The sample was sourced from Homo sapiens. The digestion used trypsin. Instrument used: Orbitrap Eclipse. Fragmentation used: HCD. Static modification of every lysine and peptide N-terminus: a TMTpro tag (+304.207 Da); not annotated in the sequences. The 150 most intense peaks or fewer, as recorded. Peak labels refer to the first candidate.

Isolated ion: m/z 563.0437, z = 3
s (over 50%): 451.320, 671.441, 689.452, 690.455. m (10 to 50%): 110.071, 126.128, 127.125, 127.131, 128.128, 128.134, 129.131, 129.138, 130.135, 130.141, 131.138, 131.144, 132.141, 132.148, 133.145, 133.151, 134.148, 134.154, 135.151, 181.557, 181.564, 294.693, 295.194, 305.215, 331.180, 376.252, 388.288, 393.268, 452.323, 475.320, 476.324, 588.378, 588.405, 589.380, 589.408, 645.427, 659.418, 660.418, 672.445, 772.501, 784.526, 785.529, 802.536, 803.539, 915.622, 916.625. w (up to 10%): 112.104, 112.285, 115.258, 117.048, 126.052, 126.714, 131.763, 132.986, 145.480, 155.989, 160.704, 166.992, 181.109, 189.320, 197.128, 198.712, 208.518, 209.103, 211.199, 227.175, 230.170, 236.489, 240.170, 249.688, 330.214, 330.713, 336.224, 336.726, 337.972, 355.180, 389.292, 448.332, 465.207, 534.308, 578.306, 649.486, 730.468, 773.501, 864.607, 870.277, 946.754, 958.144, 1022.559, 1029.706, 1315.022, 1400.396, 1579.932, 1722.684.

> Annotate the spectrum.
451.320 [y1] | 588.378 [y2] | 294.693 [y2^2] | 659.418 [y3] | 330.214 [y3^2] | 772.501 [y4] | 376.252 [b1] | 475.320 [b2] | 588.405 [b3] | 689.452 [b4] | 802.536 [b5] | 915.622 [b6] | 671.441 [b4-H2O] | 784.526 [b5-H2O] | 181.109 [int. AH-CO] | 209.103 [int. AH] | 227.175 [int. IL] | 110.071 [immonium H] | 305.215 [cleaved tag] | 126.128 [tag reporter] | 127.125 [tag reporter] | 127.131 [tag reporter] | 128.128 [tag reporter] | 128.134 [tag reporter] | 129.131 [tag reporter] | 129.138 [tag reporter] | 130.135 [tag reporter] | 130.141 [tag reporter] | 131.138 [tag reporter] | 131.144 [tag reporter] | 132.141 [tag reporter] | 132.148 [tag reporter] | 133.145 [tag reporter] | 133.151 [tag reporter] | 134.148 [tag reporter] | 134.154 [tag reporter] | 135.151 [tag reporter] | 295.194 [y2^2 iso1] | 330.713 [y3^2 iso1] | 452.323 [y1 iso1] | 476.324 [b2 iso1] | 589.380 [y2 iso1] | 589.408 [b3 iso1] | 660.418 [y3 iso1] | 672.445 [b4-H2O iso1] | 690.455 [b4 iso1] | 773.501 [y4 iso1]

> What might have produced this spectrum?
AVLTILLAHK, 99%

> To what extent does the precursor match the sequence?
Against the calculated m/z of 563.0424, the error is +2.3 ppm.